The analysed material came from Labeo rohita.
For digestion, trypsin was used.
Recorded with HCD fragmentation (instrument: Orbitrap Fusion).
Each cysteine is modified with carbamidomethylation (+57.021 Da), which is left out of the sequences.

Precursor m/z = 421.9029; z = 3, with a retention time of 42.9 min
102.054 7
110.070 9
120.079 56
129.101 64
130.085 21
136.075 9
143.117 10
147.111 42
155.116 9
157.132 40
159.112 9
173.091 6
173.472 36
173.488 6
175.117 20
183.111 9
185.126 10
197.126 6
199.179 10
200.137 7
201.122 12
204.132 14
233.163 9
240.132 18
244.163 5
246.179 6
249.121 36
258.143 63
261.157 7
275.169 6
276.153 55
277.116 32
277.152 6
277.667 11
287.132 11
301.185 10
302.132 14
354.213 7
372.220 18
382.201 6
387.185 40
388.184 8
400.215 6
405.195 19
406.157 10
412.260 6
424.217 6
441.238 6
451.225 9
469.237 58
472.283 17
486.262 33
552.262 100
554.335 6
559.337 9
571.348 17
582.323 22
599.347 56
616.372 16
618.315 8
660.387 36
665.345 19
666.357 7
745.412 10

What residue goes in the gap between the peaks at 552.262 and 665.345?
Between the peaks lies a gap of 113.083, matching leucine or isoleucine (L/I), for which the residue mass is 113.084.

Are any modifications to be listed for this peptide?
No, nothing to report.

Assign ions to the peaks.
y4 552.262 | y1-H2O 129.101 | y2-H2O 258.143 | b5-NH3 469.237 | imm(F) 120.079 | b6 599.347 | y2 276.153 | y1 147.111 | y3-H2O 387.185 | FE-CO internal 249.121 | b5 486.262 | FE internal 277.116 | b6-NH3 582.323 | y1-NH3 130.085 | y5 665.345 | y3 405.195 | b4 372.220 | a6 571.348 | TAN internal 287.132 | b3 301.185 | FEE internal 406.157 | b2-NH3 183.111 | IF-CO internal 233.163 | b2 200.137 | IF internal 261.157 | imm(E) 102.054 | b4-H2O 354.213 | AT internal 173.091 | TANL internal 400.215

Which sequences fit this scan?
KATANLIFEEK
Certainty: 99%